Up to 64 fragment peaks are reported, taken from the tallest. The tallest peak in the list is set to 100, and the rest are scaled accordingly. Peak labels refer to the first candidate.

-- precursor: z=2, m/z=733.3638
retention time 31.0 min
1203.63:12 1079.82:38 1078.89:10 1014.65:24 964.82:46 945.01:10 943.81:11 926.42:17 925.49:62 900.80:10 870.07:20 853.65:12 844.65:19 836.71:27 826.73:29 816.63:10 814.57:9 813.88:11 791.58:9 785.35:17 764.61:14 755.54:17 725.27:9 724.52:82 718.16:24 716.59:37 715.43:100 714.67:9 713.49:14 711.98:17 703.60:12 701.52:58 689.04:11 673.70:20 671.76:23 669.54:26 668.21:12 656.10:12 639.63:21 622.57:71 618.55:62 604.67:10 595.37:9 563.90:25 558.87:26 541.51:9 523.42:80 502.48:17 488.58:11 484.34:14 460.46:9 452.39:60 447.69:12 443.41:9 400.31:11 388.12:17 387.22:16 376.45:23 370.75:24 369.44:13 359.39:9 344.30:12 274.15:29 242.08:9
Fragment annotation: y4 at 452.39, y5 at 523.42, y6 at 622.57, y8 at 836.71, y9 at 964.82, y10 at 1079.82, b4 at 387.22, b5 at 502.48, b8 at 844.65, b9 at 943.81, b10 at 1014.65, b4-H2O at 369.44, b5-H2O at 484.34, b7-H2O at 713.49, b8-H2O at 826.73, prec-H2O^2 at 724.52
Likeliest peptide: LGSEDQTIVAGTM[+15.9949]K, probability 99%
PTMs: oxidation on M13
Calculated monoisotopic mass: 1464.7130 Da
Share of listed intensity explained: 37%
Cleavages seen: 6 of 13
Stretches of unproven order: L1-E4, T7-I8, G11-K14

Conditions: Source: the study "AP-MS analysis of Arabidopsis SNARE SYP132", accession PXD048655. The sample comes from Arabidopsis thaliana. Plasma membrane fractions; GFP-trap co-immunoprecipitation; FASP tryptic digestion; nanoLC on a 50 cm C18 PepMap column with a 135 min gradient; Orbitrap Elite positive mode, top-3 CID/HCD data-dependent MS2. The sample: material: plasma membrane fraction, GFP-trap co-immunoprecipitate. Proteins were proteolysed with trypsin. Setup: LTQ Orbitrap Elite, CID. Fragment tolerance: 0.5 m/z.